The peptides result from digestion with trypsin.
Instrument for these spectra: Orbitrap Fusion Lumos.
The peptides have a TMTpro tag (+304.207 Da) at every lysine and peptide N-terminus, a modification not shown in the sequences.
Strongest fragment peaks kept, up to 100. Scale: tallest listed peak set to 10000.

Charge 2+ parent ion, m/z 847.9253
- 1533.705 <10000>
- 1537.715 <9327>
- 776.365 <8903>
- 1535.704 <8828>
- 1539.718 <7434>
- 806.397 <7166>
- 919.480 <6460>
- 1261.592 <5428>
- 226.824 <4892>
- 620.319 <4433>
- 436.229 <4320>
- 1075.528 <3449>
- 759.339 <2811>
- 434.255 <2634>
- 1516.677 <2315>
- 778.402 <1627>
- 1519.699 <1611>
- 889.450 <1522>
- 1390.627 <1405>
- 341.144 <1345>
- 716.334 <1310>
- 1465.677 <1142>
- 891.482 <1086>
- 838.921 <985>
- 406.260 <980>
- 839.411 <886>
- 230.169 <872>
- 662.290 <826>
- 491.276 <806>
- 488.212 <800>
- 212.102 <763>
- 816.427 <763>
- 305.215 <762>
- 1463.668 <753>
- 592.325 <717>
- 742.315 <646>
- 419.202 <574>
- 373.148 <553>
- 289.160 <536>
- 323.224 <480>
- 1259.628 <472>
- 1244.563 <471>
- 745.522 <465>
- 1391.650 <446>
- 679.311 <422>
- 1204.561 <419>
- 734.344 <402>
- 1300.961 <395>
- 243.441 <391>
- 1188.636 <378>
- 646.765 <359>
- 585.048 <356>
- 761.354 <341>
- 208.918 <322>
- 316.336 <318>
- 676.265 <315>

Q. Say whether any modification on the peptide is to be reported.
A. None to report.

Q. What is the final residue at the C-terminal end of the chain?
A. That is arginine (R).

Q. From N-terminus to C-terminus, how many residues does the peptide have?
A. A total of 12 residues.

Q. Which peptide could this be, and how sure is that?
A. EGEWIPNEFGGR, confident, 99%

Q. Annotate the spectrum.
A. 289.160 -> y3+ | 436.229 -> y4+ | 679.311 -> y6+ | 776.365 -> y7+ | 889.450 -> y8+ | 1075.528 -> y9+ | 1204.561 -> y10+ | 1261.592 -> y11+ | 434.255 -> b1+ | 491.276 -> b2+ | 620.319 -> b3+ | 806.397 -> b4+ | 919.480 -> b5+ | 1259.628 -> b8+ | 419.202 -> y4-NH3+ | 662.290 -> y6-NH3+ | 759.339 -> y7-NH3+ | 1244.563 -> y11-NH3+ | 406.260 -> a1+ | 592.325 -> a3+ | 778.402 -> a4+ | 891.482 -> a5+ | 838.921 -> parent-H2O++ | 839.411 -> parent-NH3++ | 212.102 -> int(PN) | 341.144 -> int(PNE) | 373.148 -> int(GEW) | 488.212 -> int(PNEF) | 305.215 -> whole tag

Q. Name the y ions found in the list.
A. y3, y4, y6, y7, y8, y9, y10 and y11.